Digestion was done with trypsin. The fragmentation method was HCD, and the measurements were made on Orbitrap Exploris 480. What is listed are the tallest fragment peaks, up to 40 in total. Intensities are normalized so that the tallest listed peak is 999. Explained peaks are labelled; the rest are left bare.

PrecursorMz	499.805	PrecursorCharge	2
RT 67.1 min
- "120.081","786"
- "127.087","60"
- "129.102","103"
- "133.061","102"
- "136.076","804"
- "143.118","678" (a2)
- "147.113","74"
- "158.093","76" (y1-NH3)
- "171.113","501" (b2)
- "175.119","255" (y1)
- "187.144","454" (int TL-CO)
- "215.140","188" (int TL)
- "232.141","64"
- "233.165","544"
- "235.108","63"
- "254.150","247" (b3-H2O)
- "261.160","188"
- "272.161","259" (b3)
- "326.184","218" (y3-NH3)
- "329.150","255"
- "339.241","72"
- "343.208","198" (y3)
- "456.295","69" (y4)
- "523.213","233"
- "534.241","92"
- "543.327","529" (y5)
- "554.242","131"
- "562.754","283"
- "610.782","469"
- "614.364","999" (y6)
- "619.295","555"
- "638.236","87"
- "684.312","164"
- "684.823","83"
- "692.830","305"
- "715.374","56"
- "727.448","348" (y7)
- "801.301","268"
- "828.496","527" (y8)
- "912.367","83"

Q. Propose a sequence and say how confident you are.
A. AVTLASLPAR
ID confidence: 0.99
Lower-ranked matches: none in contention

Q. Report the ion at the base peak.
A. m/z 614.364 is y6: the last 6 residues (ASLPAR), charge 1+.

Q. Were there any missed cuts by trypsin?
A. Zero.